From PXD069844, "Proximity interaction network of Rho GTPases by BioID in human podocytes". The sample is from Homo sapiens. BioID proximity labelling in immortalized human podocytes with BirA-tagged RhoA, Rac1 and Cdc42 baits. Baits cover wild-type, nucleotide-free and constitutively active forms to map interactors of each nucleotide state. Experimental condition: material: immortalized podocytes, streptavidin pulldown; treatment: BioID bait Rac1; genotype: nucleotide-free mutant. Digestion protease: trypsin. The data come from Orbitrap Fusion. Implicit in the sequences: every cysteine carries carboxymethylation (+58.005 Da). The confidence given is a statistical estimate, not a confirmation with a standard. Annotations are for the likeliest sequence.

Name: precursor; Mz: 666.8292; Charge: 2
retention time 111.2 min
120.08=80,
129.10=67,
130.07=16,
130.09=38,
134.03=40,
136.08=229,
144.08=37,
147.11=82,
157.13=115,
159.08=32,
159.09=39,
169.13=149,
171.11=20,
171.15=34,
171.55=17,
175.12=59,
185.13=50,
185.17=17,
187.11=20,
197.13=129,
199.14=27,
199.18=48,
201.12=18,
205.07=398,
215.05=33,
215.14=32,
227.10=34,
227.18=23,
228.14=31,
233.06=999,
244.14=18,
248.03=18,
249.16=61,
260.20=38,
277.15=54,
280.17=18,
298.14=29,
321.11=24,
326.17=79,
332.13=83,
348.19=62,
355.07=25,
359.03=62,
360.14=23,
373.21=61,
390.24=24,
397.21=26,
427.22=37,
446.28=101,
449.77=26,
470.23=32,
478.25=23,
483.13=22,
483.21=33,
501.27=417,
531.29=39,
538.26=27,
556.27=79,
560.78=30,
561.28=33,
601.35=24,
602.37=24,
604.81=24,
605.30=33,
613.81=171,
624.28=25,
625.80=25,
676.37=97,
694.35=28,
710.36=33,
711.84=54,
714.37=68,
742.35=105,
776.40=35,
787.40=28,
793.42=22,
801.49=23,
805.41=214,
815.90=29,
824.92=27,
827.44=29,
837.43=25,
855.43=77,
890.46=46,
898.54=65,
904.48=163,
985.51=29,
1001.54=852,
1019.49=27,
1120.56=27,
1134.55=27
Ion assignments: 147.11 y1 +K, 260.20 y2 +L, 446.28 y3 +W, 676.37 y5 +TE, 805.41 y6 +E, 904.48 y7 +V, 1001.54 y8 +P, 501.27 y8 2+, 233.06 b2 +CA, 332.13 b3 +V, 129.10 y1-H2O, 130.09 y1-NH3, 787.40 y6-H2O, 215.05 b2-H2O, 134.03 a1, 205.07 a2, 169.13 internal VP-CO, 171.11 internal AV, 197.13 internal VP, 326.17 internal PVE, 360.14 internal ETE, 427.22 internal PVET, 556.27 internal PVETE, 742.35 internal PVETEW, 159.09 immonium W
Proposed sequence: CAVPVETEWLK
Probability correct: 0.99
Modifications: only the fixed ones
Chemical formula: C60H93N13O19S
Cleavages seen: 8 of 10
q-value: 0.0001
Protein: Protein ELYS (AHCTF1, Q8WYP5)
Residues: 1261-1271
Neutral mass: 1331.644 Da
Order taken from the database: C1-A2, T7-E8